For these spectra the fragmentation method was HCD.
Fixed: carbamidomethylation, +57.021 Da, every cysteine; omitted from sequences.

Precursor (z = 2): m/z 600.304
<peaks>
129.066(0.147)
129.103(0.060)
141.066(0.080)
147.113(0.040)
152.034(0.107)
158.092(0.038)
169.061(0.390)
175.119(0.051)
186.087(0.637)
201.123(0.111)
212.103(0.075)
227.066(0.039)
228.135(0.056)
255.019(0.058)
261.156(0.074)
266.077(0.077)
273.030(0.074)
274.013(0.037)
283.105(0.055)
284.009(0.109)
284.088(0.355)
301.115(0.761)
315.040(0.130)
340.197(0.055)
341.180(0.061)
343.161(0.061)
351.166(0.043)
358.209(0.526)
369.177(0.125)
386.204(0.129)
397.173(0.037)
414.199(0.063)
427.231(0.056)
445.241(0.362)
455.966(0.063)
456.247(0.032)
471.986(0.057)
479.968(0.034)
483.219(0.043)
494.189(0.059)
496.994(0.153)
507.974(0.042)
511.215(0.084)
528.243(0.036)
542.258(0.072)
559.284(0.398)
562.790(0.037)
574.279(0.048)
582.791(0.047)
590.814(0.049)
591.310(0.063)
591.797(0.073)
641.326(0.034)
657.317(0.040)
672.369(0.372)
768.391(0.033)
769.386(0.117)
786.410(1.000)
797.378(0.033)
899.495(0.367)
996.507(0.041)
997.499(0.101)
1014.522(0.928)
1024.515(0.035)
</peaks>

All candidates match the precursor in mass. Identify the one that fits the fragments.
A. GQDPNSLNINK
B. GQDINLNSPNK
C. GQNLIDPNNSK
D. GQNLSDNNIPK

Option B. Matches among the b and y ions: 6 for A, 14 for B, 5 for C and 3 for D.

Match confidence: 0.99
Interpreted peaks: y1-H2O (129.103) | y1 (147.113) | a2 (158.092) | b2-NH3 (169.061) | b2 (186.087) | internal PN (212.103) | internal IN (228.135) | y2 (261.156) | b3-H2O (283.105) | b3-NH3 (284.088) | b3 (301.115) | y3-H2O (340.197) | y3-NH3 (341.180) | internal DIN (343.161) | y3 (358.209) | a4 (386.204) | b4-NH3 (397.173) | b4 (414.199) | y4-H2O (427.231) | y4 (445.241) | internal DINL (456.247) | b5-NH3 (511.215) | b5 (528.243) | y5-NH3 (542.258) | y5 (559.284) | y10-H2O++ (562.790) | prec-NH3++ (591.797) | b6 (641.326) | y6 (672.369) | y7-NH3 (769.386) | y7 (786.410) | y8 (899.495) | y9-H2O (996.507) | y9-NH3 (997.499) | y9 (1014.522)